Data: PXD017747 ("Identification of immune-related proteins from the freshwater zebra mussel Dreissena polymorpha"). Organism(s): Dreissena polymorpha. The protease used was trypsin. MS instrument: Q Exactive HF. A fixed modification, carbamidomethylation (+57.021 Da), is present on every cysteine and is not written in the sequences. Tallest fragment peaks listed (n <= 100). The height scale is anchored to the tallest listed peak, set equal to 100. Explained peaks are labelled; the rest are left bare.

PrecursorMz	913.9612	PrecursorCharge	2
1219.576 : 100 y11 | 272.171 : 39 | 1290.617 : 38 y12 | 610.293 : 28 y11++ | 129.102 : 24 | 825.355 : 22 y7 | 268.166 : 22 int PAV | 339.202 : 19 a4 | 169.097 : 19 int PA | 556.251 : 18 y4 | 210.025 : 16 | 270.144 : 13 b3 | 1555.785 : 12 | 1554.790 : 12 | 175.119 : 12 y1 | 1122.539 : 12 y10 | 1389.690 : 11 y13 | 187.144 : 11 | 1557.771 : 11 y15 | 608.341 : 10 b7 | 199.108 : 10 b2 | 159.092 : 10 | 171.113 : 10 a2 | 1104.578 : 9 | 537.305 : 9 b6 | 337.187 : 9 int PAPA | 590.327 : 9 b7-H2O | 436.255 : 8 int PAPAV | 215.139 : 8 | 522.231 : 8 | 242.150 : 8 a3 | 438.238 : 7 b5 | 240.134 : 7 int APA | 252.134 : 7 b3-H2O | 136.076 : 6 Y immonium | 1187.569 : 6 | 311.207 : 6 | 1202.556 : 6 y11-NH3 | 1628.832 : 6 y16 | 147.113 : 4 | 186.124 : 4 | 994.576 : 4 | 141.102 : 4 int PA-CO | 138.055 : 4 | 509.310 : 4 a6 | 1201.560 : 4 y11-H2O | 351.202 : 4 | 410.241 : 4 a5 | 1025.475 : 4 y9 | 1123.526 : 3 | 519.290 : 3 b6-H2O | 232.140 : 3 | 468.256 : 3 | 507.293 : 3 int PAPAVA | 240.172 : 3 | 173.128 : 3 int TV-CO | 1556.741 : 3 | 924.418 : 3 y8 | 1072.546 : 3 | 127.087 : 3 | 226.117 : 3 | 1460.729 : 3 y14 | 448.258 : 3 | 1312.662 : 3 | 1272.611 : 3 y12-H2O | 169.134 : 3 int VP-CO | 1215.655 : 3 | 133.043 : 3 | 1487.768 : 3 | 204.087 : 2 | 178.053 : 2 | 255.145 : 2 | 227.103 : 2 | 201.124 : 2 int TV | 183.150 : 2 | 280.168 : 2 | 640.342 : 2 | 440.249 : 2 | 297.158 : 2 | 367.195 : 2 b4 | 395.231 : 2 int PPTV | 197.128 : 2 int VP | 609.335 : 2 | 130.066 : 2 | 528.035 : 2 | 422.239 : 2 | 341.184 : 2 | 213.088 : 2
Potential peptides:
* TPAPAVAPPTVPGDYMSR, near certain
Mods: none | Elemental formula: C81H127N21O25S | Mass error: +2.5 ppm | Bonds covered: 12 of 17 | From protein: t-SNARE coiled-coil homology domain-containing protein (DPMN_079587, A0A9D3YU16) | Measured neutral mass: 1825.908 Da | Order taken from the database: T1-P2, P12-D14, Y15-S17